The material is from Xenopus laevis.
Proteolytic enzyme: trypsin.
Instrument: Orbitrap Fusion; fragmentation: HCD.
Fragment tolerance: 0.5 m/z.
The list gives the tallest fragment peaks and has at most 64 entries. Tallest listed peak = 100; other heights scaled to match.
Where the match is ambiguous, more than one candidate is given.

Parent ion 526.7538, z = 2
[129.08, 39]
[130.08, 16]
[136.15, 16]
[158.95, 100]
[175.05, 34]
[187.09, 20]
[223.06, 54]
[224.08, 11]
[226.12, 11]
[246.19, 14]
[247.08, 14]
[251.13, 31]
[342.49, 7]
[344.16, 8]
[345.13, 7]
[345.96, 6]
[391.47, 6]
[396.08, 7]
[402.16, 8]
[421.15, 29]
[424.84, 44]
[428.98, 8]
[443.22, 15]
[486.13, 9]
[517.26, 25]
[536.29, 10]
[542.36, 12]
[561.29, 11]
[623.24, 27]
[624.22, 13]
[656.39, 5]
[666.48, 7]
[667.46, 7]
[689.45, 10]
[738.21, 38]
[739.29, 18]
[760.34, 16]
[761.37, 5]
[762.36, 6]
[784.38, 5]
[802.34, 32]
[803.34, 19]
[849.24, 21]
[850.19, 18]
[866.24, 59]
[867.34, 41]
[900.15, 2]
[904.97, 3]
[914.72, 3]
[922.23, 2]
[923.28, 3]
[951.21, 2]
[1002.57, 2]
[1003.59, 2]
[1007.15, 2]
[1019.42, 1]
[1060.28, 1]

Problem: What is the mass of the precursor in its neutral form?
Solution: Neutral mass: 1051.493 Da; formula: (m/z − 1.00728) × 2.

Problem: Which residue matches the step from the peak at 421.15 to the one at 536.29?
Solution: A residue mass of 115.03, that of aspartate (D), matches the observed gap of 115.14.

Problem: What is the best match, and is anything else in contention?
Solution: SVQDSDFVR, confident

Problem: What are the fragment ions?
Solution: 158.95 a2 | 866.24 y7 | 867.34 y7 M+1 | 738.21 y6 | 175.05 y1 | 421.15 y3 | 623.24 y5 | 517.26 b5 | 849.24 y7-NH3 | 187.09 b2 | 739.29 y6 M+1 | 624.22 y5 M+1 | 536.29 y4 | 402.16 a4 | 762.36 b7-NH3